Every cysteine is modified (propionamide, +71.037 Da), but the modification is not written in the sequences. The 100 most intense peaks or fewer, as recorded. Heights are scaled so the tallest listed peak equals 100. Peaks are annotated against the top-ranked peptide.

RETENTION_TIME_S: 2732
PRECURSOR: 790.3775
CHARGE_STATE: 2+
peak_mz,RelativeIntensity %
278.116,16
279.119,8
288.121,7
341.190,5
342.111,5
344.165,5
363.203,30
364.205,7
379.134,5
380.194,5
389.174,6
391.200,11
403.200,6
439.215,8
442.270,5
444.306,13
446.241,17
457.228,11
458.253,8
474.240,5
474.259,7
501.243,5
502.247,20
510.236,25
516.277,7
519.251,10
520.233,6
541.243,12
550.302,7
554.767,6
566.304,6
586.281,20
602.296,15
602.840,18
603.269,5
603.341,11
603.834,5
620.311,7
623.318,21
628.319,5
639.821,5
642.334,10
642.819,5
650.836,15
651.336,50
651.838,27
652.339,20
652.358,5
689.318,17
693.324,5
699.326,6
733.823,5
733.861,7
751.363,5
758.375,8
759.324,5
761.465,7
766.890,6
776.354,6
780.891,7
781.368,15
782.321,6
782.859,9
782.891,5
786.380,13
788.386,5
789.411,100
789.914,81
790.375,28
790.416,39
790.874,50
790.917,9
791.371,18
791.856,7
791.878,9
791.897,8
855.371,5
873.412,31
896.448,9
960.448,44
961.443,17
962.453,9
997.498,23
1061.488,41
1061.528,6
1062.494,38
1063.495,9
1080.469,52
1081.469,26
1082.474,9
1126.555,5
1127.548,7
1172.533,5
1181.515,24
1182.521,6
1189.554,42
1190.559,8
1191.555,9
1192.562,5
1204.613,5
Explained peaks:
363.20  y3 +STR
510.24  y4 +M(+15.99)
623.32  y5 +L
786.38  y6 +Y
873.41  y7 +S
960.45  y8 +S
1061.49  y9 +T
1189.55  y10 +Q
278.12  b3 +YGG
391.20  b4 +L
519.25  b5 +Q
620.31  b6 +T
896.45  y8-CH4SO
997.50  y9-CH4SO
1172.53  y10-NH3
586.28  y10-H2O++
642.82  y11-H2O++
501.24  b5-H2O
602.30  b6-H2O
603.27  b6-NH3
689.32  b7-H2O
776.35  b8-H2O
758.38  precursor-CH4SO++
781.37  precursor-H2O++
790.38  precursor++
364.21  y3 13C
790.87  precursor++ 13C
791.37  precursor++ 13C2
791.88  precursor++ 13C3
961.44  y8 13C
962.45  y8 13C2
1062.49  y9 13C
1063.50  y9 13C2
1190.56  y10 13C
1191.56  y10 13C2
1192.56  y10 13C3
Call: YGGLQTSSYLM(+15.99)STR
Estimated confidence: 99%
Other candidates: none
PTMs: oxidation on M11; Formula: C67H106N18O24S; Calculated mass: 1578.7348 Da; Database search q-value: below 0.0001; From protein: Neurofilament light polypeptide (NEFL, P07196); Residues: 424-437; Taxon: Homo sapiens; Neutral mass: 1578.740 Da; Stretches of unproven order: Y1-G3, S12-R14

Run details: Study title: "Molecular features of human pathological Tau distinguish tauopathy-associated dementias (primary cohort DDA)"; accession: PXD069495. This sample is of Homo sapiens origin. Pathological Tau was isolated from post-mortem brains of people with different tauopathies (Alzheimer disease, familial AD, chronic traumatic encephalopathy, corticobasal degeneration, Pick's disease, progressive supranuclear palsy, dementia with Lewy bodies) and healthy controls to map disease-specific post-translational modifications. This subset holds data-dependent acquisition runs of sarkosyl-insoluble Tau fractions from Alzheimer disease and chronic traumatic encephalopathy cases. Peptides were produced with trypsin as the protease. Instrument of acquisition: timsTOF Pro.